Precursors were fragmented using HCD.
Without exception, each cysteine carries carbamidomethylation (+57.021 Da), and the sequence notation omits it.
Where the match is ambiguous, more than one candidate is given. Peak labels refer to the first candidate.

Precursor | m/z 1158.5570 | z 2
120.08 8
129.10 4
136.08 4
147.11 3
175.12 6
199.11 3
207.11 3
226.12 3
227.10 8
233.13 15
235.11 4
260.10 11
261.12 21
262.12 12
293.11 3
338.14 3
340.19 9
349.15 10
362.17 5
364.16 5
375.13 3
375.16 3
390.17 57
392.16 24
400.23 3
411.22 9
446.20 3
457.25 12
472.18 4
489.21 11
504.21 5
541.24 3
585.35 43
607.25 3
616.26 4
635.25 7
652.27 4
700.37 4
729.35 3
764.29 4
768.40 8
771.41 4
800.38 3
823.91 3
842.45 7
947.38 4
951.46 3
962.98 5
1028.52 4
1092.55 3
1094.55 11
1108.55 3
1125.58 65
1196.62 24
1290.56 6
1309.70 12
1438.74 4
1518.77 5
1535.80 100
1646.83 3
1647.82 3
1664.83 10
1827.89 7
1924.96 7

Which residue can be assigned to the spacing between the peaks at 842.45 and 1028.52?
The spacing of 186.07 matches tryptophan (W), whose residue mass is 186.08.

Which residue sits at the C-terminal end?
R, arginine.

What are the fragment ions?
y1 +R 175.12, y3 +PQ 400.23, y4 +G 457.25, y5 +K 585.35, y6 +D 700.37, y7 +A 771.41, y8 +A 842.45, y9 +W 1028.52, y10 +P 1125.58, y11 +A 1196.62, y12 +L 1309.70, y13 +E 1438.74, y14 +P 1535.80, y14^2 768.40, y15 +E 1664.83, y16 +Y 1827.89, y17 +P 1924.96, y17^2 962.98, b3 +(+43.01)-SFN 392.16, b4 +P 489.21, b5 +Y 652.27, y10-17 1108.55, y14-17 1518.77, y15-18 1646.83, y15-17 1647.82, y15-18^2 823.91, b2-18 260.10, b3-17 375.13, b4-17 472.18, b5-17 635.25, b6-17 764.29, a3 364.16, internal-EP-28 199.11, internal-PQ 226.12, internal-EP 227.10, internal-PY-28 233.13, internal-PY 261.12, internal-FN 262.12, internal-YE 293.11, internal-PEL 340.19, internal-NPY 375.16, internal-PYE 390.17, internal-PELA 411.22, internal-NPYE 504.21, internal-PWAAD 541.24, internal-PYEPE 616.26, internal-PYEPEL 729.35, Imm-F 120.08, Imm-Y 136.08

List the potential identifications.
1) (+43.01)-SFNPYEPELAPWAADKGPQR (prob. 0.99)